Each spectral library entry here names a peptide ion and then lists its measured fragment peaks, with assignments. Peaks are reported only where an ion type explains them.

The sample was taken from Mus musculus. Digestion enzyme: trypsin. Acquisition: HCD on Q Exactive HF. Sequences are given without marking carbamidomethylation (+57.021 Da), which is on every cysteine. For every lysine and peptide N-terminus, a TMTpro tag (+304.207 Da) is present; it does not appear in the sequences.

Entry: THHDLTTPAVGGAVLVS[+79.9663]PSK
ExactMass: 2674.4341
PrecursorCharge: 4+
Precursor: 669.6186
data:
- {mz: 141.102, intensity: 12, assignment: "int. PA-CO"}
- {mz: 157.097, intensity: 10, assignment: "int. VG"}
- {mz: 167.082, intensity: 30, assignment: "int. PS-H2O"}
- {mz: 169.097, intensity: 25, assignment: "int. PA"}
- {mz: 185.092, intensity: 11, assignment: "int. PS"}
- {mz: 253.093, intensity: 15, assignment: "int. HD"}
- {mz: 268.166, intensity: 13, assignment: "int. PAV"}
- {mz: 305.215, intensity: 22, assignment: "cleaved tag"}
- {mz: 318.206, intensity: 30, assignment: "y3++"}
- {mz: 340.694, intensity: 12, assignment: "b3++"}
- {mz: 352.717, intensity: 55, assignment: "y4-H3PO4++"}
- {mz: 398.207, intensity: 100, assignment: "b4++"}
- {mz: 402.251, intensity: 30, assignment: "y5-H3PO4++"}
- {mz: 406.263, intensity: 13, assignment: "b1"}
- {mz: 451.320, intensity: 66, assignment: "y1"}
- {mz: 453.246, intensity: 21, assignment: "int. PAVGGA"}
- {mz: 454.749, intensity: 39, assignment: "b5++"}
- {mz: 478.927, intensity: 10, assignment: "b11+++"}
- {mz: 496.268, intensity: 38, assignment: "b6-H2O++"}
- {mz: 505.274, intensity: 13, assignment: "b6++"}
- {mz: 520.342, intensity: 14, assignment: "y2-H2O"}
- {mz: 538.353, intensity: 78, assignment: "y2"}
- {mz: 543.322, intensity: 41, assignment: "b2"}
- {mz: 546.792, intensity: 57, assignment: "b7-H2O++"}
- {mz: 555.797, intensity: 27, assignment: "b7++"}
- {mz: 595.319, intensity: 17, assignment: "b8-H2O++"}
- {mz: 635.406, intensity: 45, assignment: "y3"}
- {mz: 639.842, intensity: 93, assignment: "b9++"}
- {mz: 689.377, intensity: 24, assignment: "b10++"}
- {mz: 704.427, intensity: 31, assignment: "y4-H3PO4"}
- {mz: 717.887, intensity: 19, assignment: "b11++"}
- {mz: 746.398, intensity: 54, assignment: "b12++"}
- {mz: 781.917, intensity: 33, assignment: "b13++"}
- {mz: 795.408, intensity: 21, assignment: "b4"}
- {mz: 803.496, intensity: 35, assignment: "y5-H3PO4"}
- {mz: 908.493, intensity: 11, assignment: "b5"}
- {mz: 916.580, intensity: 12, assignment: "y6-H3PO4"}
- {mz: 1092.577, intensity: 22, assignment: "b7-H2O"}
- {mz: 1110.589, intensity: 12, assignment: "b7"}
Estimated probability: 99%

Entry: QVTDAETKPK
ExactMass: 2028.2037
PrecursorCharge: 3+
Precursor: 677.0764
data:
- {mz: 305.214, intensity: 52, assignment: "cleaved tag"}
- {mz: 405.278, intensity: 9, assignment: "a1"}
- {mz: 433.273, intensity: 51, assignment: "b1"}
- {mz: 451.320, intensity: 48, assignment: "y1"}
- {mz: 490.842, intensity: 9, assignment: "y3++"}
- {mz: 504.347, intensity: 7, assignment: "a2"}
- {mz: 530.362, intensity: 7, assignment: "y2-H2O"}
- {mz: 532.342, intensity: 16, assignment: "b2"}
- {mz: 548.373, intensity: 100, assignment: "y2"}
- {mz: 633.391, intensity: 6, assignment: "b3"}
- {mz: 641.405, intensity: 7, assignment: "y6++"}
- {mz: 734.438, intensity: 6, assignment: "int. AETK"}
- {mz: 748.416, intensity: 34, assignment: "b4"}
- {mz: 819.453, intensity: 11, assignment: "b5"}
- {mz: 948.497, intensity: 11, assignment: "b6"}
- {mz: 1031.534, intensity: 5, assignment: "b7-H2O"}
Estimated probability: 99%

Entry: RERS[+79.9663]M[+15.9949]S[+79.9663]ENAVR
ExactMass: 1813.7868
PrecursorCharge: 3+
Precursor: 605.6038
data:
- {mz: 157.109, intensity: 14, assignment: "y1-H2O"}
- {mz: 158.092, intensity: 26, assignment: "y1-NH3"}
- {mz: 175.119, intensity: 100, assignment: "y1"}
- {mz: 274.187, intensity: 9, assignment: "y2"}
- {mz: 305.214, intensity: 11, assignment: "cleaved tag"}
- {mz: 365.220, intensity: 11, assignment: "b3-NH3++"}
- {mz: 373.733, intensity: 18, assignment: "b3++"}
- {mz: 408.245, intensity: 14, assignment: "b4-H3PO4++"}
- {mz: 459.267, intensity: 24, assignment: "y4"}
- {mz: 461.316, intensity: 14, assignment: "b1"}
- {mz: 570.300, intensity: 18, assignment: "y5-H2O"}
- {mz: 588.310, intensity: 12, assignment: "y5"}
- {mz: 657.331, intensity: 11, assignment: "y6-H3PO4"}
Estimated probability: 99%

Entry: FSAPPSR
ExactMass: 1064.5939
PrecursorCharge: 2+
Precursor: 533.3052
data:
- {mz: 120.081, intensity: 8, assignment: "immonium F"}
- {mz: 157.109, intensity: 7, assignment: "y1-H2O"}
- {mz: 158.093, intensity: 12, assignment: "y1-NH3"}
- {mz: 175.119, intensity: 74, assignment: "y1"}
- {mz: 185.092, intensity: 10, assignment: "int. PS"}
- {mz: 195.113, intensity: 11, assignment: "int. PP"}
- {mz: 255.145, intensity: 7, assignment: "y5-H2O++"}
- {mz: 264.134, intensity: 6, assignment: "int. PPS-H2O"}
- {mz: 282.145, intensity: 10, assignment: "int. PPS"}
- {mz: 305.215, intensity: 18, assignment: "cleaved tag"}
- {mz: 342.177, intensity: 24, assignment: "y3-NH3"}
- {mz: 359.204, intensity: 8, assignment: "y3"}
- {mz: 424.289, intensity: 15, assignment: "a1"}
- {mz: 438.246, intensity: 7, assignment: "y4-H2O"}
- {mz: 439.230, intensity: 100, assignment: "y4-NH3"}
- {mz: 452.283, intensity: 29, assignment: "b1"}
- {mz: 456.257, intensity: 62, assignment: "y4"}
- {mz: 510.268, intensity: 5, assignment: "y5-NH3"}
- {mz: 521.304, intensity: 15, assignment: "b2-H2O"}
- {mz: 524.299, intensity: 6, assignment: "parent-H2O++"}
- {mz: 527.294, intensity: 14, assignment: "y5"}
- {mz: 539.315, intensity: 50, assignment: "b2"}
- {mz: 582.357, intensity: 20, assignment: "a3"}
- {mz: 592.342, intensity: 22, assignment: "b3-H2O"}
- {mz: 610.352, intensity: 74, assignment: "b3"}
- {mz: 614.327, intensity: 18, assignment: "y6"}
Estimated probability: 95%